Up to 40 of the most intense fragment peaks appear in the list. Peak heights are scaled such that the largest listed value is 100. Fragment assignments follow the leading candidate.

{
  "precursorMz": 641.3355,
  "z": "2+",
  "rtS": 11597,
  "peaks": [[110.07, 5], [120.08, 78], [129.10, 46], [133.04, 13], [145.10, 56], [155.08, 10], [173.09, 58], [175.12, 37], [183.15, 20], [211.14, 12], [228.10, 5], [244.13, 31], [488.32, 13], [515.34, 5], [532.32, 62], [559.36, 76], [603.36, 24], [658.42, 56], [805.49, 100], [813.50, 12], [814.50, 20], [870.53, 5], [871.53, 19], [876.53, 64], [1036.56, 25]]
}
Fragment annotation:
m/z 175.12: y1
m/z 488.32: y4
m/z 559.36: y5
m/z 658.42: y6
m/z 805.49: y7
m/z 876.53: y8
m/z 1036.56: y9
m/z 228.10: b3-H2O
m/z 120.08: F immonium
m/z 133.04: C(cam) immonium
Sequence: GSTC(+57.02)AFVASLLR - 99%
Elemental formula: C55H92N16O17S; Species: Pseudomonas putida

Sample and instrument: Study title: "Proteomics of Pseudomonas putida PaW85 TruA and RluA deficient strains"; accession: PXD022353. Source organism: Pseudomonas putida KT2440. The sample: strain: PaW85 (KT2440 isogenic); material: whole cells; genotype: truA deletion; medium: M9 glucose + casamino acids; time: mid-log phase. The digestion used trypsin. The mass spectrometer used for acquisition was LTQ Orbitrap XL.